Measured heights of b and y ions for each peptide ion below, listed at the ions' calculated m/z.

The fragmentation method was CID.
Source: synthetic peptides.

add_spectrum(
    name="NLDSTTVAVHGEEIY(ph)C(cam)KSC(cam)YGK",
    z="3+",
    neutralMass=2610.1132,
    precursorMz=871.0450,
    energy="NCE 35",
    peaks={343.16: (4, "b3"), 367.20: (3, "y3"), 371.68: (1, "y6 2+"), 430.19: (3, "b4"), 451.70: (2, "y7 2+"), 519.76: (3, "b10 2+"), 527.23: (5, "y4"), 531.24: (2, "b5"), 548.28: (1, "b11 2+"), 573.21: (6, "y8 2+"), 612.80: (2, "b12 2+"), 614.26: (10, "y5"), 629.75: (9, "y9 2+"), 632.29: (5, "b6"), 677.32: (4, "b13 2+"), 694.27: (9, "y10 2+"), 731.36: (6, "b7"), 733.86: (4, "b14 2+"), 742.36: (9, "y6"), 758.80: (5, "y11 2+"), 787.31: (18, "y12 2+"), 802.39: (8, "b8"), 855.84: (25, "y13 2+"), 901.46: (4, "b9"), 902.39: (7, "y7"), 905.37: (28, "y14 2+"), 935.39: (2, "b16 2+"), 940.89: (45, "y15 2+"), 990.42: (34, "y16 2+"), 999.44: (4, "b17 2+"), 1038.52: (5, "b10"), 1040.95: (33, "y17 2+"), 1042.95: (7, "b18 2+"), 1091.47: (48, "y18 2+"), 1095.54: (2, "b11"), 1122.97: (2, "b19 2+"), 1134.99: (41, "y19 2+"), 1145.42: (9, "y8"), 1192.50: (100, "y20 2+"), 1204.50: (5, "b20 2+"), 1224.59: (3, "b12"), 1233.01: (6, "b21 2+"), 1249.04: (4, "y21 2+"), 1258.50: (2, "y9"), 1353.63: (5, "b13"), 1387.54: (1, "y10"), 1466.71: (3, "b14"), 1573.61: (2, "y12"), 1710.67: (3, "y13")}
)

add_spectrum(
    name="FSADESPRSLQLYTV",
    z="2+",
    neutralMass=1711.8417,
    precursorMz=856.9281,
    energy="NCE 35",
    peaks={382.20: (8, "y3"), 421.17: (6, "b4"), 490.28: (2, "y8 2+"), 495.28: (3, "y4"), 550.21: (4, "b5"), 582.32: (4, "y10 2+"), 609.79: (9, "b11 2+"), 623.34: (6, "y5"), 637.25: (7, "b6"), 646.85: (1, "y11 2+"), 666.33: (38, "b12 2+"), 704.36: (3, "y12 2+"), 734.30: (33, "b7"), 736.42: (2, "y6"), 739.88: (12, "y13 2+"), 747.86: (100, "b13 2+"), 783.39: (2, "y14 2+"), 798.39: (99, "b14 2+"), 890.40: (6, "b8"), 977.43: (2, "b9"), 979.56: (2, "y8"), 1076.61: (25, "y9"), 1090.52: (19, "b10"), 1163.64: (15, "y10"), 1218.57: (31, "b11"), 1292.68: (7, "y11"), 1331.66: (44, "b12"), 1407.71: (3, "y12"), 1494.72: (20, "b13")}
)

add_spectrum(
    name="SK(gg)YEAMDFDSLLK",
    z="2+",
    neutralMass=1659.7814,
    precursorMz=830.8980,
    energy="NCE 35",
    peaks={260.20: (3, "y2"), 330.18: (23, "b2"), 373.28: (3, "y3"), 460.31: (19, "y4"), 470.20: (1, "b7 2+"), 493.24: (36, "b3"), 575.34: (9, "y5"), 622.28: (19, "b4"), 666.31: (3, "y11 2+"), 693.32: (21, "b5"), 701.30: (1, "b11 2+"), 722.41: (24, "y6"), 757.85: (2, "b12 2+"), 787.38: (11, "y12 2+"), 824.36: (4, "b6"), 837.44: (15, "y7"), 939.39: (14, "b7"), 968.48: (45, "y8"), 1039.51: (53, "y9"), 1086.46: (6, "b8"), 1168.56: (48, "y10"), 1201.48: (12, "b9"), 1288.52: (3, "b10"), 1331.62: (100, "y11"), 1401.60: (7, "b11"), 1514.68: (10, "b12")}
)

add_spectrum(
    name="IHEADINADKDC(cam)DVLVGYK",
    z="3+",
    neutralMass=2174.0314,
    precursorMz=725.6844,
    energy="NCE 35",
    peaks={251.15: (12, "b2"), 310.18: (1, "y2"), 367.20: (7, "y3"), 380.19: (5, "b3"), 451.23: (6, "b4"), 466.27: (3, "y4"), 566.26: (5, "b5"), 579.35: (3, "y5"), 598.80: (6, "y10 2+"), 611.79: (2, "b11 2+"), 656.32: (2, "y11 2+"), 678.42: (6, "y6"), 679.34: (5, "b6"), 691.83: (3, "y12 2+"), 749.32: (5, "b13 2+"), 793.38: (2, "b7"), 798.85: (2, "b14 2+"), 805.40: (14, "y14 2+"), 855.39: (3, "b15 2+"), 862.91: (5, "y15 2+"), 864.42: (4, "b8"), 898.43: (24, "y16 2+"), 904.93: (4, "b16 2+"), 933.44: (2, "b17 2+"), 953.48: (12, "y8"), 962.95: (100, "y17 2+"), 979.45: (4, "b9"), 1031.48: (2, "y18 2+"), 1068.50: (6, "y9"), 1196.60: (1, "y10")}
)

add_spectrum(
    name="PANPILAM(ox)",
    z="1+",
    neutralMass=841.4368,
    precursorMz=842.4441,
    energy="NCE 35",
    peaks={283.14: (12, "b3"), 350.17: (4, "y3"), 380.19: (4, "b4"), 493.28: (25, "b5"), 560.31: (58, "y5"), 606.36: (65, "b6"), 674.35: (16, "y6"), 677.40: (100, "b7")}
)

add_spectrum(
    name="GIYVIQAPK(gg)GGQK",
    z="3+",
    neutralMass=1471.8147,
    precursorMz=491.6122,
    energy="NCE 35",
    peaks={171.11: (6, "b2"), 334.18: (4, "b3"), 364.71: (10, "y6 2+"), 389.21: (1, "y4"), 400.22: (4, "y7 2+"), 433.24: (3, "b4"), 464.25: (4, "y8 2+"), 520.80: (10, "y9 2+"), 542.81: (1, "b9 2+"), 570.33: (14, "y10 2+"), 571.32: (2, "b10 2+"), 651.86: (100, "y11 2+"), 663.86: (9, "b12 2+"), 728.40: (2, "y6"), 745.42: (2, "b7"), 1326.72: (2, "b12")}
)

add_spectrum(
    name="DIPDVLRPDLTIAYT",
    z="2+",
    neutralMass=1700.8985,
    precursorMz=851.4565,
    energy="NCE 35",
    peaks={283.13: (4, "y2"), 354.17: (2, "y3"), 467.25: (2, "y4"), 540.27: (2, "b5"), 568.30: (2, "y5"), 618.34: (2, "b11 2+"), 653.35: (2, "b6"), 674.88: (8, "b12 2+"), 710.40: (61, "b13 2+"), 737.40: (46, "y13 2+"), 791.93: (100, "b14 2+"), 793.94: (2, "y14 2+"), 809.45: (28, "b7"), 893.46: (19, "y8"), 906.50: (1, "b8"), 1049.56: (7, "y9"), 1134.62: (7, "b10"), 1162.65: (3, "y10"), 1235.66: (6, "b11"), 1348.75: (15, "b12"), 1419.78: (18, "b13"), 1473.79: (1, "y13")}
)

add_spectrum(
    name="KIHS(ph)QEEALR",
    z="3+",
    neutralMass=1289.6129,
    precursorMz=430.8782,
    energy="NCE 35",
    peaks={175.12: (24, "y1"), 180.12: (2, "y3 2+"), 190.13: (3, "b3 2+"), 242.19: (7, "b2"), 244.65: (2, "y4 2+"), 273.63: (2, "b4 2+"), 288.20: (49, "y2"), 309.17: (2, "y5 2+"), 337.65: (3, "b5 2+"), 359.24: (91, "y3"), 373.20: (15, "y6 2+"), 379.25: (51, "b3"), 402.18: (79, "b6 2+"), 456.69: (6, "y7 2+"), 466.70: (48, "b7 2+"), 488.28: (100, "y4"), 502.22: (14, "b8 2+"), 525.22: (40, "y8 2+"), 546.24: (6, "b4"), 558.76: (4, "b9 2+"), 581.77: (17, "y9 2+"), 617.33: (29, "y5"), 674.30: (1, "b5"), 745.38: (2, "y6"), 803.34: (1, "b6"), 912.38: (1, "y7")}
)

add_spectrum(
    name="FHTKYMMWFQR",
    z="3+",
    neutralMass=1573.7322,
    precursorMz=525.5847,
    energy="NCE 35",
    peaks={175.12: (3, "y1"), 285.13: (32, "b2"), 303.18: (7, "y2"), 318.67: (8, "y4 2+"), 384.19: (8, "y5 2+"), 386.18: (2, "b3"), 404.69: (7, "b6 2+"), 449.71: (2, "y6 2+"), 450.25: (37, "y3"), 470.21: (36, "b7 2+"), 514.28: (14, "b4"), 563.25: (12, "b8 2+"), 595.29: (7, "y8 2+"), 636.33: (46, "y4"), 645.81: (100, "y9 2+"), 677.34: (3, "b5"), 700.82: (2, "b10 2+"), 714.34: (8, "y10 2+"), 767.37: (15, "y5"), 808.38: (5, "b6"), 898.41: (3, "y6"), 939.42: (5, "b7"), 1061.47: (5, "y7")}
)

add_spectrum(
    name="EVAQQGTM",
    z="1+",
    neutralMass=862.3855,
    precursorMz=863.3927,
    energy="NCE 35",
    peaks={428.21: (14, "b4"), 436.19: (74, "y4"), 556.27: (100, "b5"), 564.24: (55, "y5"), 613.29: (31, "b6"), 635.28: (54, "y6"), 714.34: (91, "b7")}
)